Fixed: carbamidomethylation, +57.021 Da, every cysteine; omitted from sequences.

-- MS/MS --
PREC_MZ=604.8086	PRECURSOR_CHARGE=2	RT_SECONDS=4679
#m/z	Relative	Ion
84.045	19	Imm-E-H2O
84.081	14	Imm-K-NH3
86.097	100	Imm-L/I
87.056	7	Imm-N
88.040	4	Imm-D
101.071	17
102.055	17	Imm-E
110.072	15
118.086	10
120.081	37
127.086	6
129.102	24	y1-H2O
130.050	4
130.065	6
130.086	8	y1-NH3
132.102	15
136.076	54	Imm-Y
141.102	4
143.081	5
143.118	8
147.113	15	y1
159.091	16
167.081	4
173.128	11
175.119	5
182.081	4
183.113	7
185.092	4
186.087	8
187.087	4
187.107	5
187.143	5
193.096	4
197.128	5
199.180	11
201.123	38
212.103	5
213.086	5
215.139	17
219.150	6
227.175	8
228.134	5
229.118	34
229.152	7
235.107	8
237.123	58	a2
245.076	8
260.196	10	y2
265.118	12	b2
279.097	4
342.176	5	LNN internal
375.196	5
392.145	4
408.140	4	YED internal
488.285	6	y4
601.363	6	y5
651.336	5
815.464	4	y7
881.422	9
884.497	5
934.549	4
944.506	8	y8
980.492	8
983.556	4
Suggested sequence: TYEDVLNNIK
Est. probability: 99%
Monoisotopic mass: 1207.6085 Da
Explained intensity: 48%
Bond coverage: 6 of 9
Protein's organism: Danio rerio
Order not shown by the fragments: T1-Y2, D4-V5

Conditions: Sample organism: Danio rerio. Conditions of this sample: material: whole larvae; time: 6 days post fertilization. Digested with trypsin. The mass spectrometer used for acquisition was Q Exactive.